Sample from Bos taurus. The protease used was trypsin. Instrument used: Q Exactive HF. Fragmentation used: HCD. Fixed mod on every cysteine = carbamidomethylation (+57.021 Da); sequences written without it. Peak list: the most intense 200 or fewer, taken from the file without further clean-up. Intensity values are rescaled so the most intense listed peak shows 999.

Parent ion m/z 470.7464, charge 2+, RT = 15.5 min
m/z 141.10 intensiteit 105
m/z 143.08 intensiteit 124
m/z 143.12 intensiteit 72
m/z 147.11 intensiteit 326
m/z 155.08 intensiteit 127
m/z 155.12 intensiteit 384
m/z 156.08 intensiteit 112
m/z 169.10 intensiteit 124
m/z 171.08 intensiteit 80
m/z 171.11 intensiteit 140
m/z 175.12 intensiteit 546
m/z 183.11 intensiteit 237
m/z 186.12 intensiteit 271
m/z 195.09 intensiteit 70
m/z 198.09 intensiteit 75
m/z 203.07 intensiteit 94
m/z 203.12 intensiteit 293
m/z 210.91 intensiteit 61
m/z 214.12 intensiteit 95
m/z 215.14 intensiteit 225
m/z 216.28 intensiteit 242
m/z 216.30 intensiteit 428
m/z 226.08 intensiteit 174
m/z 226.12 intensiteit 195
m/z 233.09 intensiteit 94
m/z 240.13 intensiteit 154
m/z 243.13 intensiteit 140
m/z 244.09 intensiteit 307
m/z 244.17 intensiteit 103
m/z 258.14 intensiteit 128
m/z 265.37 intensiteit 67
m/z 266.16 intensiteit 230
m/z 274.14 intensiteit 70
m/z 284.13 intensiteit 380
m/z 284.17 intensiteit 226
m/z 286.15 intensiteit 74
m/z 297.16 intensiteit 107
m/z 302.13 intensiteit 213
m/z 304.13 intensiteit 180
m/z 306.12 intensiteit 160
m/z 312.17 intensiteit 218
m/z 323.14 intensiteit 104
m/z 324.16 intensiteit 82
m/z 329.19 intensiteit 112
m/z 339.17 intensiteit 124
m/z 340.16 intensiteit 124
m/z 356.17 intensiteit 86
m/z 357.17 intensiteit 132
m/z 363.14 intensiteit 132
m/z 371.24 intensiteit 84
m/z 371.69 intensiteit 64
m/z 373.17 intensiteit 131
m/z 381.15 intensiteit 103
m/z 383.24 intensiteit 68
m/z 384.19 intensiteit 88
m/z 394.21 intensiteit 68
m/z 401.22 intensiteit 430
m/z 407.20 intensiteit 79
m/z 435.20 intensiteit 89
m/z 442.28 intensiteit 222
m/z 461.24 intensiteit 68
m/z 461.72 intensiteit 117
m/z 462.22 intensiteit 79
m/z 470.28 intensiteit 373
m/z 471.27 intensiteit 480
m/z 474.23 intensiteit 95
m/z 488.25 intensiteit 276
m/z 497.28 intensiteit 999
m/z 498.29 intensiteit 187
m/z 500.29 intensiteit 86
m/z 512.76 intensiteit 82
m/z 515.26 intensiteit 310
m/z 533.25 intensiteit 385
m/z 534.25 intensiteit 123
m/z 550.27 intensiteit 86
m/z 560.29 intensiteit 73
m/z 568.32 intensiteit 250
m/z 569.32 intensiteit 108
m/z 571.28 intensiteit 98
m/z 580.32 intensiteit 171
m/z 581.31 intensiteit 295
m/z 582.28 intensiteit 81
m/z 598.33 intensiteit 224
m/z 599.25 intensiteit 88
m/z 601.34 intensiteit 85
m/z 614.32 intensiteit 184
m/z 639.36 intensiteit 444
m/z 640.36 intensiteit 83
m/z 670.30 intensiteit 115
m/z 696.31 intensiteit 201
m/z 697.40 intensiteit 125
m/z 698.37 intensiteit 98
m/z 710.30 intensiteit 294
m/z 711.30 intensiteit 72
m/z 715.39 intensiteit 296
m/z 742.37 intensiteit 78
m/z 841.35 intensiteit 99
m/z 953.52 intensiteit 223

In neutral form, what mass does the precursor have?
(m/z − 1.00728) × 2 = 939.478 Da.

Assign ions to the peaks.
175.12: y1 +R
329.19: y3 +PG
497.28: y5 +PA
568.32: y6 +A
639.36: y7 +A
203.07: b2 +DS
302.13: b3 +V
373.17: b4 +A
312.17: y3-NH3
284.13: b3-H2O
274.14: a3
226.12: int(APG)
240.13: int(AAP)
258.14: int(SVA)
498.29: y5 M+1
569.32: y6 M+1
640.36: y7 M+1

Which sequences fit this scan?
DSVAAPAPGR (confident)

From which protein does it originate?
Rho GTPase-activating protein 17 (ARHGAP17, F1N458), residues 582 to 591.

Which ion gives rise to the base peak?
m/z: 497.28 | Ion: y5 | Description: the last 5 residues (PAPGR), charge 1+

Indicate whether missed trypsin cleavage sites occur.
No missed sites.

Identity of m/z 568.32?
For m/z 568.32, the assignment is y6: the last 6 residues (APAPGR), charge 1+.